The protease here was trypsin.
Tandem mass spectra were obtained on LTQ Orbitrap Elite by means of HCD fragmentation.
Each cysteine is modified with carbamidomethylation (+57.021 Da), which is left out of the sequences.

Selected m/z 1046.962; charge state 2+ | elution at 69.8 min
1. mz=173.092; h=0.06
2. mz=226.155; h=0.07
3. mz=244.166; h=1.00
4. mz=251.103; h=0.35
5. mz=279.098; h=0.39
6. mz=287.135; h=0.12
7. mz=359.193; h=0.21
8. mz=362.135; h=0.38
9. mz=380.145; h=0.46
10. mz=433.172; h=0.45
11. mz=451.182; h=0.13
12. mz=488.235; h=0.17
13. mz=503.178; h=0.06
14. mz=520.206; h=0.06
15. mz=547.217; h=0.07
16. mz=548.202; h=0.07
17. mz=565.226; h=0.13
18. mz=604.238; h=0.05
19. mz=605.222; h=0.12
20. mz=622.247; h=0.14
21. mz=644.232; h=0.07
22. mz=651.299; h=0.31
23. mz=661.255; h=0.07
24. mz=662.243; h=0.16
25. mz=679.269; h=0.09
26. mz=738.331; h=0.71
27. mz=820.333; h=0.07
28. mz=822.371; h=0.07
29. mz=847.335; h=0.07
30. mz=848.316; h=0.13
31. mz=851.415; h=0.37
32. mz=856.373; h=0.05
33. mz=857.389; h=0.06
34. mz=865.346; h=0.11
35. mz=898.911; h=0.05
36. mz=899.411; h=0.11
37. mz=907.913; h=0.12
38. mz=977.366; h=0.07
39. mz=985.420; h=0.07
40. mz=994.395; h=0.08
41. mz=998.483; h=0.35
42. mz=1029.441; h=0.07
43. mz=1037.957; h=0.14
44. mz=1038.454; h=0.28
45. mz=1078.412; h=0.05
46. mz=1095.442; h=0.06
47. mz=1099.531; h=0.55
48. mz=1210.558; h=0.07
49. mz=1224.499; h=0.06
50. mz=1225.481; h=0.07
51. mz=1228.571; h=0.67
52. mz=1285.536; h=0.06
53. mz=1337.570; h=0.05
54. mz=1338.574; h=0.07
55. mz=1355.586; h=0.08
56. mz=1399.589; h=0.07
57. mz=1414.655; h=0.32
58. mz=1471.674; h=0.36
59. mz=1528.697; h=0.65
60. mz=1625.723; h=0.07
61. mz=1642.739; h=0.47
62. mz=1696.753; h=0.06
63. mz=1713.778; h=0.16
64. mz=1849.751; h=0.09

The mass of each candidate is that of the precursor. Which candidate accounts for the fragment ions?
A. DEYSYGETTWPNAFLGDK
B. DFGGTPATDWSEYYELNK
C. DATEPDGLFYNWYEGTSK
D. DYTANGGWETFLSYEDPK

DYTANGGWETFLSYEDPK, option D. How many b and y ions match? 0 for A, 0 for B, 0 for C and 27 for D.

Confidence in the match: 0.99
Annotated peaks: internal TA = 173.092; y2-18 = 226.155; y2 = 244.166; a2 = 251.103; b2 = 279.098; internal TAN = 287.135; y3 = 359.193; b3-18 = 362.135; b3 = 380.145; b4-18 = 433.172; b4 = 451.182; y4 = 488.235; b5-18 = 547.217; b5-17 = 548.202; b5 = 565.226; b6-18 = 604.238; b6-17 = 605.222; b6 = 622.247; y5 = 651.299; b7-18 = 661.255; b7-17 = 662.243; b7 = 679.269; y6 = 738.331; b8-18 = 847.335; b8-17 = 848.316; y7 = 851.415; y15^2 = 857.389; b8 = 865.346; y16-18^2 = 898.911; y16-17^2 = 899.411; y16^2 = 907.913; b9-17 = 977.366; b9 = 994.395; y8 = 998.483; prec-18^2 = 1037.957; prec-17^2 = 1038.454; b10-17 = 1078.412; b10 = 1095.442; y9 = 1099.531; y10-18 = 1210.558; b11-18 = 1224.499; b11-17 = 1225.481; y10 = 1228.571; b12-18 = 1337.570; b12-17 = 1338.574; b12 = 1355.586; y11 = 1414.655; y12 = 1471.674; y13 = 1528.697; y14-17 = 1625.723; y14 = 1642.739; y15-17 = 1696.753; y15 = 1713.778; b16 = 1849.751